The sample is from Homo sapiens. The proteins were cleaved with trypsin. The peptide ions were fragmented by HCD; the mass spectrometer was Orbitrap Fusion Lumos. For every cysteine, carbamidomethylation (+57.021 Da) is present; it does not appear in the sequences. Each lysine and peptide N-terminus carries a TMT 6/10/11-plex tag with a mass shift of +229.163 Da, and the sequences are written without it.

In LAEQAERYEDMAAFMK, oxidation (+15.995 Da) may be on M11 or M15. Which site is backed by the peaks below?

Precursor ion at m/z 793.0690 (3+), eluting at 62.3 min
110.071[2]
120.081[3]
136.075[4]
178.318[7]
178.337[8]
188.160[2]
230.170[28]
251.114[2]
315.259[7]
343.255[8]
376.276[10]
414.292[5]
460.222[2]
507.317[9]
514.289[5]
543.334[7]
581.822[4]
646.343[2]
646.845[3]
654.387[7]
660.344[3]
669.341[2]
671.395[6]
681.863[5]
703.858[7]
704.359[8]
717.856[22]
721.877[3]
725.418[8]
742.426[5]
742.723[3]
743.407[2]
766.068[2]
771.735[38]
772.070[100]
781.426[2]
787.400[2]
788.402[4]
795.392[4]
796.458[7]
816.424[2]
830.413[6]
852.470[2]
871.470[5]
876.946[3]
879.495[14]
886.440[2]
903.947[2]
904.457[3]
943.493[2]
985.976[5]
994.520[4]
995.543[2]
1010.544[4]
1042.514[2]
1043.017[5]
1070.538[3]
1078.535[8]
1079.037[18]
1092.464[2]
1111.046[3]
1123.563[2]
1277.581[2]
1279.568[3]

Agreement with y2 at 507.317, y3 at 654.387 and y4 at 725.418 is found for M11 but not for M15. The modification lies on M11, hence LAEQAERYEDM(+15.99)AAFMK.

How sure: 0.99
What each peak is: 120.081: imm. F; 136.075: imm. Y; 230.170: cleaved tag; 315.259: a1; 343.255: b1; 376.276: y1; 414.292: b2; 507.317: y2; 514.289: b7++; 543.334: b3; 654.387: y3; 660.344: b9++; 671.395: b4; 717.856: b10++; 725.418: y4; 742.426: b5; 771.735: prec-CH4SO+++; 772.070: prec-CH4SO+++ isotope; 787.400: prec-NH3+++; 796.458: y5; 871.470: b6; 879.495: y6-CH4SO; 943.493: y6; 994.520: y7-CH4SO; 1010.544: b7-NH3; 1123.563: y8-CH4SO